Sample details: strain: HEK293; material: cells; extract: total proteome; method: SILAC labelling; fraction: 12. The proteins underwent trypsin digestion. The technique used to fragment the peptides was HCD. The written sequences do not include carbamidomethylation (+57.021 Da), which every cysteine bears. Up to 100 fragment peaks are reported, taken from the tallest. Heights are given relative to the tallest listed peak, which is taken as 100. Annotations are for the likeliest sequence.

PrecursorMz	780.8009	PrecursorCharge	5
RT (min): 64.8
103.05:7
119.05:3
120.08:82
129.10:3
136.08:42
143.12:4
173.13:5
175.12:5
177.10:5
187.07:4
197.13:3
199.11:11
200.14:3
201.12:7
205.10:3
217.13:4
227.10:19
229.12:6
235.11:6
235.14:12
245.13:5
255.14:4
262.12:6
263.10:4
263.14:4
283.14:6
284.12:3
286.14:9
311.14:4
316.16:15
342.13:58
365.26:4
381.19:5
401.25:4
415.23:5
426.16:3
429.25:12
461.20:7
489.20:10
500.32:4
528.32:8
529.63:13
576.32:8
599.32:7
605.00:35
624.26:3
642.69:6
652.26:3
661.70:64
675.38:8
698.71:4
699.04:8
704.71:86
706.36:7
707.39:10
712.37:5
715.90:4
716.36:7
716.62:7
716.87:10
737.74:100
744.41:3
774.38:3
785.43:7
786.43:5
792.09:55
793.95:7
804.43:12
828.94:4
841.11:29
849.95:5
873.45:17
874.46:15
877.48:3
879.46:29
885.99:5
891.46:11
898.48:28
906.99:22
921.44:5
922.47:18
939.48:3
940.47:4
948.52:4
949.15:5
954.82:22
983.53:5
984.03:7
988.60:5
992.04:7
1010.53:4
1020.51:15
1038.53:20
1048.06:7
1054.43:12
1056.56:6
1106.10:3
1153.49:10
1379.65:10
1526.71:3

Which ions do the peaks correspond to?
y1 +R: 175.12
y12 2+: 715.90
y14 2+ +GV: 793.95
y14 3+: 529.63
y16 2+ +PE: 906.99
y16 3+: 605.00
y17 3+ +L: 642.69
y18 2+ +G: 992.04
y18 3+: 661.70
y19 2+ +E: 1056.56
y19 3+: 704.71
y20 2+ +V: 1106.10
y20 3+: 737.74
y21 3+ +Y: 792.09
y22 3+ +F: 841.11
y23 3+ +D: 879.46
y24 3+ +E: 922.47
y25 3+ +P: 954.82
b2 +VP: 197.13
b4 +FA: 415.23
b5 +L: 528.32
b6 +F: 675.38
b7 +E: 804.43
b8 +S: 891.46
b9 +F: 1038.53
b12 +PED: 1379.65
b13 +F: 1526.71
y2-NH3: 255.14
y12-NH3 2+: 707.39
y14-NH3 2+: 785.43
y15-NH3 2+: 849.95
y16-NH3 2+: 898.48
y18-NH3 2+: 983.53
y19-NH3 2+: 1048.06
b8-H2O: 873.45
b9-H2O: 1020.51
a5: 500.32
a9: 1010.53
FG-CO internal: 177.10
EG internal: 187.07
PE-CO internal: 199.11
VE-CO internal: 201.12
FG internal: 205.10
PF-CO internal: 217.13
PE internal: 227.10
VE internal: 229.12
SF internal: 235.11
YV-CO internal: 235.14
PF internal: 245.13
DF internal: 263.10
YV internal: 263.14
FY-CO internal: 283.14
PEG internal: 284.12
VEG internal: 286.14
FY internal: 311.14
PFA internal: 316.16
PED internal: 342.13
DFY internal: 426.16
PFAL internal: 429.25
ESFP internal: 461.20
FPED internal: 489.20
PFALF internal: 576.32
PEDFY internal: 652.26
immonium F: 120.08
immonium Y: 136.08
y18-NH3 2+ isotope: 984.03

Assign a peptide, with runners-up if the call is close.
VPFALFESFPEDFYVEGLPEGVPFRRPSTFGIPR (98%)

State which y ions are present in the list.
y1, y12, y14, y16, y17, y18, y19, y20, y21, y22, y23, y24 and y25.